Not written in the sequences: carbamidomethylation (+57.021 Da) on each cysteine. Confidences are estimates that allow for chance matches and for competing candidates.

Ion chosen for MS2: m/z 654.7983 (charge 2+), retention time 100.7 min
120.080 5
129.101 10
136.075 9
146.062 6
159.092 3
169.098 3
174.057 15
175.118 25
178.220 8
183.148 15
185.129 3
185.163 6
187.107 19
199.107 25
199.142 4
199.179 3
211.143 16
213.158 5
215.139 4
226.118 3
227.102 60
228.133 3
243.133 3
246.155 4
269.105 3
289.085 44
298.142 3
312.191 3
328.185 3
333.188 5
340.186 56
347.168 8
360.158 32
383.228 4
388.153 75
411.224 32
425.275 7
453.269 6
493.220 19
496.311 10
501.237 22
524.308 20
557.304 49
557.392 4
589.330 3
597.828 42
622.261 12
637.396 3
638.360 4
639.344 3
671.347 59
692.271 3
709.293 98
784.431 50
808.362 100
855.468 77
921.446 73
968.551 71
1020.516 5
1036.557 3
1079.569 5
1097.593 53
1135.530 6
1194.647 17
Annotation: 146.062 (a1), 169.098 (int VS-H2O), 174.057 (b1), 175.118 (y1), 185.163 (int VL-CO), 187.107 (int VS), 213.158 (int VL), 246.155 (y2), 289.085 (b2), 328.185 (int DVL), 333.188 (y3), 360.158 (a3), 388.153 (b3), 493.220 (y4), 501.237 (b4), 622.261 (y5), 692.271 (y6-NH3), 709.293 (y6), 808.362 (y7), 921.446 (y8), 1020.516 (y9), 1135.530 (y10)
Top hit: [Acetyl]-MDVLVSECSAR
Est. probability: 99%
PTMs: acetylation on the N-terminus
Theoretical neutral mass: 1307.5850 Da
Share of listed intensity explained: 43%
Bond coverage: 10 of 10
Precursor neutral mass: 1307.582 Da
Likely co-fragmented peptide: IPELAINPLGDR (2+, m/z 654.37): 211.143 (b2), 340.186 (b3), 347.168 (y3), 453.269 (b4), 524.308 (b5), 557.304 (y5), 637.396 (b6), 671.347 (y6), 784.431 (y7), 855.468 (y8), 968.551 (y9), 1097.593 (y10), 1194.647 (y11)

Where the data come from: Sample: Homo sapiens. Sample conditions: material: retinal pigment epithelium, organelle-enriched fraction; clinical group: no AMD (Minnesota Grading System stage 1). The digestion used trypsin. Measurements were performed with Orbitrap Fusion Lumos as the instrument.